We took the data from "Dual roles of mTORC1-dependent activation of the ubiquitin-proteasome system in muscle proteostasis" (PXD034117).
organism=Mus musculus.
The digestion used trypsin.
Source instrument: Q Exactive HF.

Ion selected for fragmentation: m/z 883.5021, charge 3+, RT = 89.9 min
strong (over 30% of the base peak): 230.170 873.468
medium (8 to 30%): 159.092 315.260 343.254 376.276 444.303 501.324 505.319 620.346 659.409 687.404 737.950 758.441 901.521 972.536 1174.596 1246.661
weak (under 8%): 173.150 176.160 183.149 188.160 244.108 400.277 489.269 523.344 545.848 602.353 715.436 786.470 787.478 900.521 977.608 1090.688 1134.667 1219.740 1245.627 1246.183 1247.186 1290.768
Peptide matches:
#1 [TMT6plex]-LTGWADVSDALAELK[TMT6plex]DEK[TMT6plex], probability 99%
Mods: a TMT 6/10/11-plex tag on the N-terminus, a TMT 6/10/11-plex tag on K15 and a TMT 6/10/11-plex tag on K18
Elemental formula: C110[13C]12H197N24[15N]3O37
Calculated mass: 2647.4677 Da
Precursor error: +6.3 ppm
Source protein: Solute carrier family 2, facilitated glucose transporter member 4 (Slc2a4, P14142)
Residues: 247-264
Assignments: 159.092 = imm W, 230.170 = intact tag, 244.108 = int GW, 315.260 = a1, 343.254 = b1, 376.276 = y1, 444.303 = b2, 501.324 = b3, 505.319 = y2, 545.848 = y5++, 620.346 = y3, 659.409 = a4, 687.404 = b4, 737.950 = y9++, 758.441 = b5, 873.468 = b6, 972.536 = b7, 977.608 = y4, 1090.688 = y5, 1174.596 = b9, 1219.740 = y6, 1245.627 = b10, 1290.768 = y7